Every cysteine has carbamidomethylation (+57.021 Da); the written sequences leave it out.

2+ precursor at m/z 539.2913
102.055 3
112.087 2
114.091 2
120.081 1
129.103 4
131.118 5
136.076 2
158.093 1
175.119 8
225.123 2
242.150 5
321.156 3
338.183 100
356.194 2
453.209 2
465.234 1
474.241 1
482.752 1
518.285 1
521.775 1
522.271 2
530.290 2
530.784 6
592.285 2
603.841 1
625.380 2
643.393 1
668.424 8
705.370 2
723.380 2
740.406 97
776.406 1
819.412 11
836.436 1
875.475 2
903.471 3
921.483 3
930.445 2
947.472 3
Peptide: LQNLRDYR
Confidence: 99%
Lower-ranked matches: -
PTMs: none | Molecular formula: C46H76N16O14 | Cleavages seen: 6 of 7 | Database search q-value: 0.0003 | Order taken from the database: L4-R5
Peak assignments: R-NH3 immonium (112.087); Y immonium (136.076); y1-NH3 (158.093); y1 (175.119); b2-NH3 (225.123); b2 (242.150); y2-NH3 (321.156); y2 (338.183); b3 (356.194); y3 (453.209); y7-NH3^2+ (474.241); y7^2+ (482.752); precursor-H2O^2+ (530.290); precursor-NH3^2+ (530.784); y4-NH3 (592.285); b5 (625.380); y5-NH3 (705.370); b6-NH3 (723.380); b6 (740.406); y6-NH3 (819.412); y6 (836.436); a7 (875.475); b7 (903.471); y7-NH3 (947.472)

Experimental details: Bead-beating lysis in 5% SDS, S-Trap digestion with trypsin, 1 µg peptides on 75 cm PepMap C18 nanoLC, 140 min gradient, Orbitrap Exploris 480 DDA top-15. Recorded for this sample: material: tempeh; extract: SDS lysate, S-Trap tryptic peptides. Enzymatic digestion was performed using trypsin. Instrument: Orbitrap Exploris 480; fragmentation: HCD.